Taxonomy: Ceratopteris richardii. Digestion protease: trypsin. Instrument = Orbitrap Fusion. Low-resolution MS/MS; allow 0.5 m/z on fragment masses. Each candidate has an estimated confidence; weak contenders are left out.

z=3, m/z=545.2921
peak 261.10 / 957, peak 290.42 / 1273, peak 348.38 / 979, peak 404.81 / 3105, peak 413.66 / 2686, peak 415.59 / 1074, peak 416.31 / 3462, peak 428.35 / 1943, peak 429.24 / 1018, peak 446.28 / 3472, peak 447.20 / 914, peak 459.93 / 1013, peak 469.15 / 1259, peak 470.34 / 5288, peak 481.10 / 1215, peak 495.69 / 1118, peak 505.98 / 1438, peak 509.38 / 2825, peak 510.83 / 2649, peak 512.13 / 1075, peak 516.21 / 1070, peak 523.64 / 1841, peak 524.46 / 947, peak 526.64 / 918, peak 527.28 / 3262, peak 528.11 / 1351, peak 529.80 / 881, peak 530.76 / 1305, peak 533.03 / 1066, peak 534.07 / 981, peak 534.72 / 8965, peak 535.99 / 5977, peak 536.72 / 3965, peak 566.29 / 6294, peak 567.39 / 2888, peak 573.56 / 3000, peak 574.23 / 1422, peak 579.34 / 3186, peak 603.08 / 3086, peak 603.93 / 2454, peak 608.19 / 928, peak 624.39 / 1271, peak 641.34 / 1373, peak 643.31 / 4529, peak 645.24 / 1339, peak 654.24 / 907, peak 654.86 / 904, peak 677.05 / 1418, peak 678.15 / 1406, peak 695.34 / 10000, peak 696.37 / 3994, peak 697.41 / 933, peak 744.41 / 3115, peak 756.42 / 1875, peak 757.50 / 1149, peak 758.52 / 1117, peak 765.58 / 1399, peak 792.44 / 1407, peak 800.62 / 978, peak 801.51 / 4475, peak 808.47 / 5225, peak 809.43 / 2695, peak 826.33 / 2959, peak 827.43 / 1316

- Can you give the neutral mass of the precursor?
  With 1.00728 as the proton mass, (m/z − 1.00728) × 3 = 1632.854 Da.

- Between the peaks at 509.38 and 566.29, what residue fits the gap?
  The gap comes to 56.91. The residue that fits is glycine (G), residue mass 57.02.

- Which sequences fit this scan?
  VNLTPVALMEGGSFAK
Posterior probability: 0.99

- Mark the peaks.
  b8 2+ 404.81, y8 2+ 413.66, y9 2+ or b9 2+ 470.34, y10 2+ 505.98, y5 509.38, b10 2+ 534.72, y6 566.29, y6 isotope 567.39, b6 624.39, y13 2+ 654.24, y7 695.34, y7 isotope 696.37, b15 2+ 744.41, b8 808.47, b8 isotope 809.43, y8 826.33, y8 isotope 827.43